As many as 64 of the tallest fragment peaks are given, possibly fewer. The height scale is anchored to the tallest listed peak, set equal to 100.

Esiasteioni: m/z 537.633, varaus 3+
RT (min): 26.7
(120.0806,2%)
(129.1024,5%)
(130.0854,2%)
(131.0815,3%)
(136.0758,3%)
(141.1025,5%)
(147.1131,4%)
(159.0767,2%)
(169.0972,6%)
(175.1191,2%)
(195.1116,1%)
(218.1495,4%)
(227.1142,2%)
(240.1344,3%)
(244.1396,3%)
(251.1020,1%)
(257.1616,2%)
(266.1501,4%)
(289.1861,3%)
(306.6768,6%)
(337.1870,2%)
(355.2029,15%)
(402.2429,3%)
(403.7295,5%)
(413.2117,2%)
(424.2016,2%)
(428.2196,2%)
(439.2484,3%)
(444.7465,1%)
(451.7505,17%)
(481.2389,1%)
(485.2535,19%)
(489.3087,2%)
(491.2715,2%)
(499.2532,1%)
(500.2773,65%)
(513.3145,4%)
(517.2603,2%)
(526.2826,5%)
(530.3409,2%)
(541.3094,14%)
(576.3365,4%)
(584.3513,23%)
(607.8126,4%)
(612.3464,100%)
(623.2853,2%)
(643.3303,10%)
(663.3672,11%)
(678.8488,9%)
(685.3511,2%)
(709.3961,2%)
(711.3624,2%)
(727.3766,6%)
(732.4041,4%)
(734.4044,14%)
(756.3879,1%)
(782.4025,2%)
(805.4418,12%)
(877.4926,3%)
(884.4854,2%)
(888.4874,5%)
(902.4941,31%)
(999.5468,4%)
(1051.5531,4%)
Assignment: SRPSLAPPAASSSLAAK
Confidence in the match: very high
Also possible: n/a
Mods: none; Explained intensity: 79%; Backbone bonds with an ion: 11 of 16
What each peak is: 612.3464 -> b6; 500.2773 -> y11 2+; 902.4941 -> y10; 584.3513 -> a6; 451.7505 -> y10 2+; 355.2029 -> b7 2+; 541.3094 -> b5; 734.4044 -> y8; 805.4418 -> y9; 663.3672 -> y7; 169.0972 -> int AP; 306.6768 -> b6 2+; 403.7295 -> b8 2+; 129.1024 -> y1-H2O; 141.1025 -> int AP-CO; 266.1501 -> int APP; 513.3145 -> a5; 576.3365 -> y6; 147.1131 -> y1; 218.1495 -> y2; 999.5468 -> y11; 439.2484 -> b9 2+; 131.0815 -> int AS-CO; 240.1344 -> int PAA; 877.4926 -> b9; 289.1861 -> y3; 244.1396 -> b2; 337.1870 -> int APPA; 159.0767 -> int AS; 491.2715 -> y11-H2O 2+; 227.1142 -> b2-NH3; 884.4854 -> y10-H2O; 709.3961 -> b7; 130.0854 -> y1-NH3; 195.1116 -> int PP

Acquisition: Recorded for this sample: run type: standard. Fragmented by HCD. Origin: chemical peptide synthesis.